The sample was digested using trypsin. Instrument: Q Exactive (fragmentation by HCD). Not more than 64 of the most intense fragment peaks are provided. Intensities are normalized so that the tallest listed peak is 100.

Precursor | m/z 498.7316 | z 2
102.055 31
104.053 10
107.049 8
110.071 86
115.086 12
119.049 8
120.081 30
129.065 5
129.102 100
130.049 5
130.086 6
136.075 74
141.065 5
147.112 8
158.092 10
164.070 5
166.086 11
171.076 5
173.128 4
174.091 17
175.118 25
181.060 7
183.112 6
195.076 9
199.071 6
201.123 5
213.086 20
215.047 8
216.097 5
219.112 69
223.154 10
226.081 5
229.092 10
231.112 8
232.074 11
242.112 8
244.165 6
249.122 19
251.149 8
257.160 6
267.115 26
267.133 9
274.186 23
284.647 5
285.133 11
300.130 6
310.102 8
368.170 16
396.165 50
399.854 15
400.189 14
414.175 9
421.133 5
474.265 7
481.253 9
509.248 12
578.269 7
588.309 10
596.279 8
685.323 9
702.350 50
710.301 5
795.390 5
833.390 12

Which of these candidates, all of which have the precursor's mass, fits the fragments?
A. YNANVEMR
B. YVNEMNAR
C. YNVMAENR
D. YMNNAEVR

D = YMNNAEVR.

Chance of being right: 0.99
Peak labels:
* 102.055 = E immonium
* 104.053 = M immonium
* 136.075 = Y immonium
* 158.092 = y1-17
* 175.118 = y1
* 257.160 = y2-17
* 267.115 = a2
* 274.186 = y2
* 300.130 = internal NNA
* 474.265 = y4
* 588.309 = y5
* 685.323 = y6-17
* 702.350 = y6
* 833.390 = y7